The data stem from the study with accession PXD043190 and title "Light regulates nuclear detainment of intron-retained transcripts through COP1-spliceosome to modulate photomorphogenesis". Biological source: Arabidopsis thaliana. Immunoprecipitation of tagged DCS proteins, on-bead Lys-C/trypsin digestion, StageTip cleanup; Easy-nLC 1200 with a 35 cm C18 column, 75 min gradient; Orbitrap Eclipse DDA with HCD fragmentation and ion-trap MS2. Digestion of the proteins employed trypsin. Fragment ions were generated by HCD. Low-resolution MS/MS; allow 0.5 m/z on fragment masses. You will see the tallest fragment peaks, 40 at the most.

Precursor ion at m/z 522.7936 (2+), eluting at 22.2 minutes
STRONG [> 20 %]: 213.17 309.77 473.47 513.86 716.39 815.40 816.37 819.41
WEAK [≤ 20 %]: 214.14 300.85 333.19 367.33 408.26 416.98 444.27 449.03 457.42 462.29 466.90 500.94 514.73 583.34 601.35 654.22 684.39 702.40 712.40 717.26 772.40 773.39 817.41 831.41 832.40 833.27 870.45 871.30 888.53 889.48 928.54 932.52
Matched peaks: 333.19 y3 +TGR | 462.29 y4 +E | 309.77 y5²⁺ +R | 367.33 y6²⁺ +D | 832.40 y7 +V | 416.98 y7²⁺ | 473.47 y8²⁺ +I | 213.17 b2 +VI | 583.34 b5 +VDR | 712.40 b6 +E | 870.45 b8 +TG | 444.27 y4-H2O | 601.35 y5-NH3 | 300.85 y5-H2O²⁺ | 716.39 y6-NH3 | 815.40 y7-NH3 | 928.54 y8-NH3 | 684.39 a6 | 513.86 p-H2O²⁺ | 717.26 y6-NH3+i | 816.37 y7-NH3+i | 833.27 y7+i
Shortlist:
  VIVDRETGR - secure, 99%
Modifications: none | Molecular formula: C43H77N15O15 | Explained intensity: 72% | Cleavages seen: 7 of 8 | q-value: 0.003 | Measured neutral mass: 1043.573 Da | Order not shown by the fragments: T7-G8